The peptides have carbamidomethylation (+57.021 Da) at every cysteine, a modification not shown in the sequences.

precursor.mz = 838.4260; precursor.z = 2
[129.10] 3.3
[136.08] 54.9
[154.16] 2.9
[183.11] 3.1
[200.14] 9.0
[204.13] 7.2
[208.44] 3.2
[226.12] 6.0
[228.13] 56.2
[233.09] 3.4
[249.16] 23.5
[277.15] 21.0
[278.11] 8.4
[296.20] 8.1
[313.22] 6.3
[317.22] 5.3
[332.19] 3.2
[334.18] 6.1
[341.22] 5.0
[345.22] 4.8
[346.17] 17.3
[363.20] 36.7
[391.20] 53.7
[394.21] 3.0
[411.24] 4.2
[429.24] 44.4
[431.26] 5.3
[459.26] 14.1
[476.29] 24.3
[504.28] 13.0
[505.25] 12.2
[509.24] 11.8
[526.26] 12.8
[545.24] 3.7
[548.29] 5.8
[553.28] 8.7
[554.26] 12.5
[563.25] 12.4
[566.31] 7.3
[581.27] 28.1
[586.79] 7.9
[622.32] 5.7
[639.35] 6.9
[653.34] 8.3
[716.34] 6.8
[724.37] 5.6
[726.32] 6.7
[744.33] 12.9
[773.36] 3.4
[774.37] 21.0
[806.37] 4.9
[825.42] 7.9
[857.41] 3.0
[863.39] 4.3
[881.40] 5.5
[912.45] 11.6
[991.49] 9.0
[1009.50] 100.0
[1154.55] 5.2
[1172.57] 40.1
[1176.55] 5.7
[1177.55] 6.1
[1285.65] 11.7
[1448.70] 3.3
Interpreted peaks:
204.13  y2 +GK
332.19  y3 +Q
429.24  y4 +P
566.31  y5 +H
653.34  y6 +S
724.37  y7 +A
825.42  y8 +T
912.45  y9 +S
1009.50  y10 +P
505.25  y10^2+
1172.57  y11 +Y
586.79  y11^2+
1285.65  y12 +I
228.13  b3 +GGI
391.20  b4 +Y
504.28  b5 +I
129.10  y1-18
411.24  y4-18
991.49  y10-18
1154.55  y11-18
200.14  a3
363.20  a4
476.29  a5
226.12  int(PQ)
249.16  int(IY-28)
277.15  int(IY)
334.18  int(GIY)
581.27  int(PSTASH)
136.08  imm Y
Likeliest peptide: GGIYIYPSTASHPQGK, 0.99
Mods: none; Formula: C76H114N20O23; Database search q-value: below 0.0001; Order not fixed by the main ion series: G1-I3, G15-K16

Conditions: Protein cleavage by trypsin. Spectra from Q Exactive, fragmentation method HCD.